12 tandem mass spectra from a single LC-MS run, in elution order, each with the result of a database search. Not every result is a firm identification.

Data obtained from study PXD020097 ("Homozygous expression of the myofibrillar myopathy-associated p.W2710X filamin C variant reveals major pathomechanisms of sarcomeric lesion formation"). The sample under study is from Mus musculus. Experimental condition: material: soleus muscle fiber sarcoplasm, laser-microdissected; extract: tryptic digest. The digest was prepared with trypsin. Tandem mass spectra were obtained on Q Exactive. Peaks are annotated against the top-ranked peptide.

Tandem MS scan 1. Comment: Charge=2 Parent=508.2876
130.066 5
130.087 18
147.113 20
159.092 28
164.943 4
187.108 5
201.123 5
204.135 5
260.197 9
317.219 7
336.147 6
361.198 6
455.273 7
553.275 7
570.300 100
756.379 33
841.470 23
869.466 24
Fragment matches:
| m/z | ion |
|---|---|
| 570.30 | b5 |
| 756.38 | b6 |
| 159.09 | W immonium |
| 869.47 | b7 |
| 841.47 | a7 |
| 147.11 | y1 |
| 130.09 | y1-NH3 |
| 260.20 | y2 |
| 455.27 | b4 |
| 553.28 | b5-NH3 |
Best match: RVAQDWLK
Confidence: medium, 80%
Next best: other - very low, 20%
Measured neutral mass: 1014.561 Da

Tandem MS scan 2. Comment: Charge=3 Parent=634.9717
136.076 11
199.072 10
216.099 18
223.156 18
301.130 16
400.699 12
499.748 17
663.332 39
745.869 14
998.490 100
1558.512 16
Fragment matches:
| m/z | ion |
|---|---|
| 998.49 | y9 |
| 663.33 | y6 |
| 216.10 | b2 |
| 499.75 | y9^2 |
| 301.13 | internal YH |
| 400.70 | y7^2 |
| 136.08 | Y immonium |
| 199.07 | b2-NH3 |
Best match: NTEFYHIPTHSDASK(fo)K
Confidence: very low, 35%
Next best: other - medium, 65%
Measured neutral mass: 1901.893 Da

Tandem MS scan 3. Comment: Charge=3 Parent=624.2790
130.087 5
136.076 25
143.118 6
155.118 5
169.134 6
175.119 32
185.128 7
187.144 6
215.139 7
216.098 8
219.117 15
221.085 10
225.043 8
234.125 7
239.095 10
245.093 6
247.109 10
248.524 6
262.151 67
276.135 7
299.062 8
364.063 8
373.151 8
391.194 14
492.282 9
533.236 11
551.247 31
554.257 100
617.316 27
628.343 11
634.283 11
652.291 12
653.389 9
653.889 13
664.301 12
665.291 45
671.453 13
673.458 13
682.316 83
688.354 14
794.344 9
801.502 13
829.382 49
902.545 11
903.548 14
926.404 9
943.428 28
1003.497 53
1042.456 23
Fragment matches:
| m/z | ion |
|---|---|
| 554.26 | y4 |
| 682.32 | y5 |
| 262.15 | y2 |
| 829.38 | y6 |
| 665.29 | y5-NH3 |
| 175.12 | y1 |
| 551.25 | b4 |
| 943.43 | y7 |
| 136.08 | Y immonium |
| 1042.46 | b8 |
| 391.19 | y3 |
| 652.29 | b5 |
| 664.30 | y5-H2O |
| 533.24 | b4-H2O |
| 634.28 | b5-H2O |
| 926.40 | y7-NH3 |
| 276.14 | internal FQ |
Best match: (cam)-SDKYTFENFQYESR
Confidence: medium, 70%
Next best: other - very low, 30%
Measured neutral mass: 1869.815 Da

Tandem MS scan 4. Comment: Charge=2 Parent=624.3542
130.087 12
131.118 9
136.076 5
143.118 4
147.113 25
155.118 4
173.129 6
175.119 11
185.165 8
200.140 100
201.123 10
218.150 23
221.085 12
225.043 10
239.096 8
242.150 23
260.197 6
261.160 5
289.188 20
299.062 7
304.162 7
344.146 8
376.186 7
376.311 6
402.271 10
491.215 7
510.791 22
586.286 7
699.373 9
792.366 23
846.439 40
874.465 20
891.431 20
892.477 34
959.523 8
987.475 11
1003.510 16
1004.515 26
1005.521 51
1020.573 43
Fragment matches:
| m/z | ion |
|---|---|
| 200.14 | a2 |
| 1020.57 | y9 |
| 846.44 | b7 |
| 892.48 | y8 |
| 147.11 | y1 |
| 218.15 | y2 |
| 510.79 | y9^2 |
| 874.47 | y8-H2O |
| 289.19 | y3 |
| 130.09 | y1-NH3 |
| 201.12 | y2-NH3 |
| 402.27 | y4 |
| 699.37 | b6 |
| 959.52 | b8 |
| 344.15 | internal DDL |
| 586.29 | b5 |
| 376.19 | internal DLF |
| 491.22 | internal DDLF |
| 261.16 | internal LF |
Best match: (cam)-GLKDDLFLAAK
Confidence: medium, 65%
Next best: other - very low, 35%
Measured neutral mass: 1246.694 Da

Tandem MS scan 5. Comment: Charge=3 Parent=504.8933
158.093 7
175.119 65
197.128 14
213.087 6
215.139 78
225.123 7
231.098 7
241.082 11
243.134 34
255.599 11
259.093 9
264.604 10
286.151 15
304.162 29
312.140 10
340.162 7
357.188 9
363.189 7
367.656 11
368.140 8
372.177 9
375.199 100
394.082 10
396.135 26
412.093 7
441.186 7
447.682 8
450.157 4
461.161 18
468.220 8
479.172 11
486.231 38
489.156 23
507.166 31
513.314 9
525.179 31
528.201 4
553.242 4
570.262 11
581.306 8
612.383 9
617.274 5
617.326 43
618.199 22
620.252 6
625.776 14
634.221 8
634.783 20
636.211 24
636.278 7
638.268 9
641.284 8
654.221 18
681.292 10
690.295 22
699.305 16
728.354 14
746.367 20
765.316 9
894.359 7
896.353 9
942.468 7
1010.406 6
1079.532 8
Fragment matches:
| m/z | ion |
|---|---|
| 375.20 | y3 |
| 215.14 | a2 |
| 175.12 | y1 |
| 617.33 | y5 |
| 486.23 | y4-H2O |
| 243.13 | b2 |
| 525.18 | internal EELE(al) |
| 304.16 | y2 |
| 396.14 | internal ELE(al) |
| 746.37 | y6 |
| 286.15 | y2-H2O |
| 728.35 | y6-H2O |
| 241.08 | internal EE-H2O |
| 394.08 | internal E(al)EE-H2O |
| 638.27 | b5 |
| 896.35 | b7 |
| 259.09 | internal EE |
| 357.19 | y3-H2O |
| 372.18 | b3 |
| 158.09 | y1-NH3 |
| 231.10 | internal EE-CO |
| 412.09 | internal E(al)EE |
| 225.12 | b2-H2O |
| 1010.41 | y8-H2O |
| 620.25 | b5-H2O |
Best match: IEELEEEIEAER with an aluminium ion in place of three protons (+23.958 Da) (unlocalised)
Confidence: low, 45%
Next best: IEELEEELEAER + an aluminium ion in place of three protons (+23.958 Da) (site open) - low, 45%
Leucine and isoleucine cannot be told apart here.
Measured neutral mass: 1511.658 Da

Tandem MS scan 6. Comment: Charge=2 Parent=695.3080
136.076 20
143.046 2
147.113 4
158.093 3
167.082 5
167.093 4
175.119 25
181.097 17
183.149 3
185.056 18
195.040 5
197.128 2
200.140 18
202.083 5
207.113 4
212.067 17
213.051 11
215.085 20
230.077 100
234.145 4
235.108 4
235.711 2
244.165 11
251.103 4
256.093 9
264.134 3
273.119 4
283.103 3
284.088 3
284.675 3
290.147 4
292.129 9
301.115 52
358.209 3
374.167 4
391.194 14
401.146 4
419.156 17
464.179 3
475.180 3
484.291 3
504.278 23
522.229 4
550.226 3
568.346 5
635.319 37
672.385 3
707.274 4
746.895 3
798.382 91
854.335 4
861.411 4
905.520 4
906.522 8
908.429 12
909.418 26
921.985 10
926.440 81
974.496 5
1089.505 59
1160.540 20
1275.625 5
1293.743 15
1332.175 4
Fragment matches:
| m/z | ion |
|---|---|
| 230.08 | b2 |
| 798.38 | y6 |
| 926.44 | y7 |
| 1089.51 | y8 |
| 301.12 | b3 |
| 635.32 | y5 |
| 909.42 | y7-NH3 |
| 175.12 | y1 |
| 504.28 | y4 |
| 136.08 | Y immonium |
| 1160.54 | y9 |
| 212.07 | b2-H2O |
| 391.19 | y3 |
| 908.43 | y7-H2O |
| 213.05 | b2-NH3 |
| 292.13 | internal YQ |
| 202.08 | a2 |
| 374.17 | y3-NH3 |
| 235.11 | internal AY |
| 273.12 | a3 |
| 290.15 | y2 |
| 207.11 | internal AY-CO |
| 283.10 | b3-H2O |
| 284.09 | b3-NH3 |
| 464.18 | b4 |
| 158.09 | y1-NH3 |
| 264.13 | internal YQ-CO |
Best match: DNAYQYMLTDR
Confidence: high, 99%
Next best: none
Monoisotopic mass: 1388.6031 Da | Precursor error: -1.2 ppm | Bond coverage: 9 of 10 | Measured neutral mass: 1388.601 Da | Stretches of unproven order: D1-N2

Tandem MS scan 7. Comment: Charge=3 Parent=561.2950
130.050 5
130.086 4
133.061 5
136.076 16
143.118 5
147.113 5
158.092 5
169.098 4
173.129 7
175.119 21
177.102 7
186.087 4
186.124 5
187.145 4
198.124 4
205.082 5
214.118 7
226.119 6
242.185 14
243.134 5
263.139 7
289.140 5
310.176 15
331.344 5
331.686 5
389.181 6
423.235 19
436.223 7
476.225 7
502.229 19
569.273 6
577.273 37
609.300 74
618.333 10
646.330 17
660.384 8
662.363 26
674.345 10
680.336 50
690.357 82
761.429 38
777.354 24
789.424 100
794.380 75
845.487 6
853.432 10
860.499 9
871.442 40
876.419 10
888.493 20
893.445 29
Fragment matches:
| m/z | ion |
|---|---|
| 789.42 | b6 |
| 690.36 | b5 |
| 794.38 | y7 |
| 609.30 | y5 |
| 680.34 | y6 |
| 761.43 | a6 |
| 577.27 | b4 |
| 893.45 | y8 |
| 662.36 | a5 |
| 777.35 | y7-NH3 |
| 175.12 | y1 |
| 888.49 | b7 |
| 423.24 | y3 |
| 876.42 | y8-NH3 |
| 860.50 | a7 |
| 177.10 | a1 |
| 476.23 | b3 |
| 214.12 | internal VN |
| 389.18 | y7-NH3^2 |
| 289.14 | b4^2 |
| 158.09 | y1-NH3 |
| 186.12 | internal VN-CO |
| 186.09 | internal NA |
Best match: (cam)-FRDTIVVNAGETFR
Confidence: medium, 70%
Next best: other - very low, 30%
Measured neutral mass: 1680.863 Da

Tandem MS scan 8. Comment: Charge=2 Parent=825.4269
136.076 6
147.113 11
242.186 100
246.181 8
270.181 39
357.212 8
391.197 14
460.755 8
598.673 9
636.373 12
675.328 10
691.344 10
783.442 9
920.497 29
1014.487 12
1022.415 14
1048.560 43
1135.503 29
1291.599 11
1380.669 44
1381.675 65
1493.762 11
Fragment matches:
| m/z | ion |
|---|---|
| 242.19 | a2 |
| 1381.68 | y13+i |
| 1380.67 | y13 |
| 1048.56 | y10 |
| 270.18 | b2 |
| 920.50 | y8 |
| 391.20 | internal GGYL |
| 636.37 | y6 |
| 1014.49 | b9 |
| 1493.76 | y14 |
| 1291.60 | b12 |
| 147.11 | y1 |
| 783.44 | y7 |
| 460.76 | y8^2 |
| 357.21 | b3 |
| 246.18 | y2 |
| 136.08 | Y immonium |
Best match: (cam)-VLSNMGAHFGGYLVK
Confidence: medium, 80%
Next best: other - very low, 20%
Measured neutral mass: 1648.839 Da

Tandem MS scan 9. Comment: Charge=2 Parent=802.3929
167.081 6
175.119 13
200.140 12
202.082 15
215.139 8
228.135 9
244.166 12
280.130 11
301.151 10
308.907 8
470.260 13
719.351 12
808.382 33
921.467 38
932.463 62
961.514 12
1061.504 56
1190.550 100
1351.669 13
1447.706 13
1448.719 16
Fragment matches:
| m/z | ion |
|---|---|
| 1190.55 | y9 |
| 932.46 | y7 |
| 1061.50 | y8 |
| 202.08 | internal SN |
| 175.12 | y1 |
| 200.14 | internal NL-CO |
| 719.35 | y5 |
| 301.15 | b3 |
| 228.14 | internal NL |
Best match: VSNLEEGK(fo)SYFFR
Confidence: fairly high, 90%
Next best: none
Monoisotopic mass: 1602.7678 Da | Precursor error: +2.1 ppm | Bond coverage: 6 of 12 | Protein: Titin (Ttn, A2ASS6) | Measured neutral mass: 1602.771 Da | Stretches of unproven order: V1-N3, G7-K8, S9-F12

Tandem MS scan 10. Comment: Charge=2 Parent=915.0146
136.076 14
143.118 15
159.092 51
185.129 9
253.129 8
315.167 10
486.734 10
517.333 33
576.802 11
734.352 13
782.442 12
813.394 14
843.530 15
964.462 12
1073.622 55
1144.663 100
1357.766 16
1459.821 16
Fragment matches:
| m/z | ion |
|---|---|
| 1144.66 | y10 |
| 1073.62 | y9 |
| 159.09 | W immonium |
| 517.33 | y4 |
| 1357.77 | y12 |
| 843.53 | y7 |
| 315.17 | internal TNV |
| 185.13 | b2 |
Best match: LAWTNVATEVQVTK(fo)LK
Confidence: very low, 35%
Next best: other - medium, 65%
Measured neutral mass: 1828.015 Da

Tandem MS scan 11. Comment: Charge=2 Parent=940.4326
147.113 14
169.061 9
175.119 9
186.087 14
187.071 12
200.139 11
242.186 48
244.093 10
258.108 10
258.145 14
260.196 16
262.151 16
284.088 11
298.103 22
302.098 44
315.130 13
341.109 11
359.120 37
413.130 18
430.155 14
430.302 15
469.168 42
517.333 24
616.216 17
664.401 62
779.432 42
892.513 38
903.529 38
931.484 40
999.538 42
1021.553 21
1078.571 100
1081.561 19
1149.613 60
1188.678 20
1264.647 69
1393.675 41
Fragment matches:
| m/z | ion |
|---|---|
| 1078.57 | y10 |
| 1264.65 | y12 |
| 664.40 | y6 |
| 1149.61 | y11 |
| 242.19 | y2-H2O |
| 302.10 | b3 |
| 779.43 | y7 |
| 469.17 | b5-H2O |
| 1393.68 | y13 |
| 892.51 | y8 |
| 359.12 | b4 |
| 517.33 | y5 |
| 1021.55 | y9 |
| 616.22 | b6 |
| 260.20 | y2 |
| 430.30 | y4 |
| 430.16 | internal GQED |
| 258.15 | internal SGL |
| 186.09 | internal GQ |
| 147.11 | y1 |
| 315.13 | internal EGQ |
| 187.07 | internal GE |
| 341.11 | b4-H2O |
| 284.09 | b3-H2O |
| 244.09 | internal GEG |
| 258.11 | internal QE |
| 169.06 | internal GE-H2O |
Best match: (fo)-SGEGQEDAGELDFSGLLK
Confidence: medium, 75%
Next best: S(fo)GEGQEDAGELDFSGLLK - very low, 10%; other - very low, 15%
The doubt is over which residue is modified.
Protein: Myosin-binding protein C, slow-type (Mybpc1, A0A571BEN1) | Measured neutral mass: 1878.851 Da

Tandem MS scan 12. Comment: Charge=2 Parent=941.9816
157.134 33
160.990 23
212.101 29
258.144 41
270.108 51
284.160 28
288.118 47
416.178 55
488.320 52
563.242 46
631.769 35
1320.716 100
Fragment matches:
| m/z | ion |
|---|---|
| 1320.72 | y11 |
| 416.18 | b4 |
| 488.32 | y4 |
| 270.11 | b3-H2O |
| 288.12 | b3 |
| 563.24 | b5 |
Best match: (fo)-TSAQFFVEEQSITIVR
Confidence: low, 40%
Next best: other - low, 60%
Measured neutral mass: 1881.949 Da